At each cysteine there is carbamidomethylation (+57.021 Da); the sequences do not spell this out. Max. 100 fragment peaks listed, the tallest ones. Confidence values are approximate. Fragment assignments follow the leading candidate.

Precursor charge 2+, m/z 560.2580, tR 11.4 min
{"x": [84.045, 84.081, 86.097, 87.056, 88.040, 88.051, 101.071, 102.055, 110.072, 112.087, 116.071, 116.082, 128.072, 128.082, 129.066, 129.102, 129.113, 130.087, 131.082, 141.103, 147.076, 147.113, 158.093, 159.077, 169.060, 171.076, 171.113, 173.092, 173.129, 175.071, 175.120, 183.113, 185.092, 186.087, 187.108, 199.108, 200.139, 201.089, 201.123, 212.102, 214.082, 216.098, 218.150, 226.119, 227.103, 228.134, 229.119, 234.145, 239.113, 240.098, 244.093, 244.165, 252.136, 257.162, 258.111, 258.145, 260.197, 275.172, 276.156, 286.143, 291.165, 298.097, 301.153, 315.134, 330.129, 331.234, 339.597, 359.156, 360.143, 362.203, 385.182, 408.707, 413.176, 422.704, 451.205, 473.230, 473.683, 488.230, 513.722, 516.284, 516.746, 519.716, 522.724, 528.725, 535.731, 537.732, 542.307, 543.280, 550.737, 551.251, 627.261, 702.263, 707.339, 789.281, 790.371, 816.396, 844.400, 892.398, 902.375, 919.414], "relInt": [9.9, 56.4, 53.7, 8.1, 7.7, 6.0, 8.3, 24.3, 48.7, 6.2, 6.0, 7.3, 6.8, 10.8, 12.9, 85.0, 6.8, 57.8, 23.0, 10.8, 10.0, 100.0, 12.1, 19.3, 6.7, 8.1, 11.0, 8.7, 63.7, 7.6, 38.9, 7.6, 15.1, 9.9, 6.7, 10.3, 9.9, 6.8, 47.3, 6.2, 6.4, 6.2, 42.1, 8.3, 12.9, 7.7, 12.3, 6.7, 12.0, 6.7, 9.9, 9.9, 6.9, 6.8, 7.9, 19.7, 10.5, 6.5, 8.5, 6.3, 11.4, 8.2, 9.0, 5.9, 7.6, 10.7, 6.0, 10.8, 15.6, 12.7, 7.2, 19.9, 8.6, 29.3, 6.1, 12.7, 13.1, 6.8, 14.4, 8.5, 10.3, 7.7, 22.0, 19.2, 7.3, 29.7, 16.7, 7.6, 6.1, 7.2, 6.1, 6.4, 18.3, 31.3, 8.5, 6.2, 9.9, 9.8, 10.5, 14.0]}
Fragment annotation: 147.113 = y_1 +K | 218.150 = y_2 +A | 331.234 = y_3 +I | 707.339 = y_6 +CTD | 844.400 = y_7 +H | 422.704 = y_7(2+) | 473.230 = y_8(2+) +T | 516.746 = y_9(2+) +S | 175.071 = b_2 +SS | 413.176 = b_4 +TH | 789.281 = b_7 +CTD | 902.375 = b_8 +I | 129.102 = y_1-H2O | 130.087 = y_1-NH3 | 200.139 = y_2-H2O | 201.123 = y_2-NH3 | 258.111 = b_3-H2O | 147.076 = a_2 | 385.182 = a_4 | 551.251 = precursor-H2O(2+) | 84.081 = immonium K-NH3 | 86.097 = immonium L/I | 88.040 = immonium D | 110.072 = immonium H
Interpretation: SSTHCTDIAK
Chance of being right: 0.99
Formula: C44H74N14O18S; Calculated mass: 1118.5026 Da; Mass error: -1.0 ppm; Explained intensity: 44%; Bonds covered: 7 of 9; Source protein: Probable 2-oxoadipate dehydrogenase complex component E1 homolog (ogdh-2, Q23629); Location: 369-378; Measured neutral mass: 1118.501 Da

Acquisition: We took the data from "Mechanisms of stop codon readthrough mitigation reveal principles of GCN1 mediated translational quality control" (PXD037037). Species in the dataset: Caenorhabditis elegans and Homo sapiens. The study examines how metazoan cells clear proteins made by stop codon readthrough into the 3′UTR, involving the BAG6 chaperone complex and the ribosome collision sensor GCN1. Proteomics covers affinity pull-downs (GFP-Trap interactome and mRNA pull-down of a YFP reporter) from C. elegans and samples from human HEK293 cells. Proteolysis: trypsin. The fragmentation method was HCD, and the measurements were made on Q Exactive HF.